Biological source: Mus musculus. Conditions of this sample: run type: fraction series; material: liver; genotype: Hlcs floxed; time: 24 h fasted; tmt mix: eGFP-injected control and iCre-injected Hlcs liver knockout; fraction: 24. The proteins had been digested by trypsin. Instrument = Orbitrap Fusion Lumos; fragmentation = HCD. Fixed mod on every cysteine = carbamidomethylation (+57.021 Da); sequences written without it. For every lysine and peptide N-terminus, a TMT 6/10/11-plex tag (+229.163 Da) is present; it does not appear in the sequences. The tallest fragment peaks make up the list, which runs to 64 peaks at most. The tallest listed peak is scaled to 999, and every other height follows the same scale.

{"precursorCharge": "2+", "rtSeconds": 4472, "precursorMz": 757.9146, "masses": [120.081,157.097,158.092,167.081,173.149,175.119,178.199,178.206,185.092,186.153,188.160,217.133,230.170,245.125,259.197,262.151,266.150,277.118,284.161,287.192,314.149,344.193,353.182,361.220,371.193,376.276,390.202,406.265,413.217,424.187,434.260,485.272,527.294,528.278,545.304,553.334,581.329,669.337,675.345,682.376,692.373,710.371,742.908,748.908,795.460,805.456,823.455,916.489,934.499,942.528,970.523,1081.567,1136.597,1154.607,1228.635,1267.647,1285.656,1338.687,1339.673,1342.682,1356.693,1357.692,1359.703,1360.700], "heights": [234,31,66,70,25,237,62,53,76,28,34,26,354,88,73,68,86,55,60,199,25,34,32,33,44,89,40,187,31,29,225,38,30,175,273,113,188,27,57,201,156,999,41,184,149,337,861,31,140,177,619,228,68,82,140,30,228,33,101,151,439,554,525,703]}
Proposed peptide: GFFELFPSVSR, probability 0.99
PTMs: only the fixed ones | Molecular formula: C70[13C]4H108N15[15N]O18 | Precursor mass error: +1.0 ppm | Explained intensity: 70% | Bonds covered: 9 of 10 | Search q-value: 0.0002 | Observed mass: 1513.815 Da | Stretches of unproven order: P7-S8
Annotation:
175.119	y1
262.151	y2
361.220	y3
545.304	y5
692.373	y6
805.456	y7
934.499	y8
1081.567	y9
1228.635	y10
287.192	b1
434.260	b2
581.329	b3
710.371	b4
823.455	b5
970.523	b6
1154.607	b8
158.092	y1-NH3
245.125	y2-NH3
344.193	y3-NH3
527.294	y5-H2O
528.278	y5-NH3
675.345	y6-NH3
916.489	y8-H2O
1136.597	b8-H2O
259.197	a1
406.265	a2
553.334	a3
682.376	a4
795.460	a5
942.528	a6
748.908	p-H2O++
157.097	internal PS-CO
167.081	internal PS-H2O
185.092	internal PS
266.150	internal PSV-H2O
277.118	internal FE
284.161	internal PSV
371.193	internal PSVS
390.202	internal FEL
424.187	internal FFE
120.081	Imm-F
230.170	whole tag